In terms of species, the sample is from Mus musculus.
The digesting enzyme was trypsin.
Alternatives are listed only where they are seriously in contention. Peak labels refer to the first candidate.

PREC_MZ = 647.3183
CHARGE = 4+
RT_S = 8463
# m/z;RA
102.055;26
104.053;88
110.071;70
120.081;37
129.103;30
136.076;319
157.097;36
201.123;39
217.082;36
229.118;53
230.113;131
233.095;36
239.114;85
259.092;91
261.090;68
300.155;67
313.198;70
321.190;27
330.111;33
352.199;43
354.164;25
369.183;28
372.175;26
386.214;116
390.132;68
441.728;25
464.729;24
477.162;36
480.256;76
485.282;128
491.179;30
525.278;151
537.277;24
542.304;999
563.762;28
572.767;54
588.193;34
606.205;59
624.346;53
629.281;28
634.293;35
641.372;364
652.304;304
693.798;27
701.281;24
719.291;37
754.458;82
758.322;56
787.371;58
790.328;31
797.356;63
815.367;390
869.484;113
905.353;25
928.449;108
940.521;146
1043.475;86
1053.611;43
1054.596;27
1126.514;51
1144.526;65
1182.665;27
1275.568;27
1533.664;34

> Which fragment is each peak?
y(2) +PN: 230.113
y(3) +R: 386.214
y(4) +V: 485.282
y(5) +G: 542.304
y(6) +V: 641.372
y(6)^2: 321.190
y(7) +L: 754.458
y(8) +D: 869.484
y(9) +A: 940.521
y(10) +I: 1053.611
b(2) +HT: 239.114
b(3) +I: 352.199
b(4) +Q: 480.256
b(5) +G: 537.277
b(6) +D: 652.304
b(7) +Y: 815.367
b(8) +I: 928.449
b(8)^2: 464.729
b(9) +D: 1043.475
b(10) +T: 1144.526
b(10)^2: 572.767
b(11) +M: 1275.568
b(13) +EE: 1533.664
y(5)-17: 525.278
y(6)-17: 624.346
b(6)-18: 634.293
b(7)-18: 797.356
b(10)-18: 1126.514
b(10)-18^2: 563.762
b(11)-18^2: 629.281
b(12)-18^2: 693.798
b(13)-18^2: 758.322
a(7): 787.371
internal VG-28: 129.103
internal VG: 157.097
internal ID-28: 201.123
internal DT: 217.082
internal ID: 229.118
internal TM: 233.095
internal EE: 259.092
internal ME: 261.090
internal IAD: 300.155
internal GVR: 313.198
internal EEI-18: 354.164
internal EEI: 372.175
internal MEE: 390.132
internal DTME: 477.162
internal TMEE: 491.179
imm. E: 102.055
imm. M: 104.053
imm. H: 110.071
imm. Y: 136.076

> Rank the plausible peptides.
{"HTIQGDYIDTMEEIADLVGVRPN": 0.99}

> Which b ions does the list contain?
b2, b3, b4, b5, b6, b7, b8, b9, b10, b11 and b13.

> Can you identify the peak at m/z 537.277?
That peak, m/z 537.277, is b(5): the first 5 residues (HTIQG), charge 1+.

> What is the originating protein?
Flavin-containing monooxygenase 5 (Fmo5, P97872), residues 426 to 448.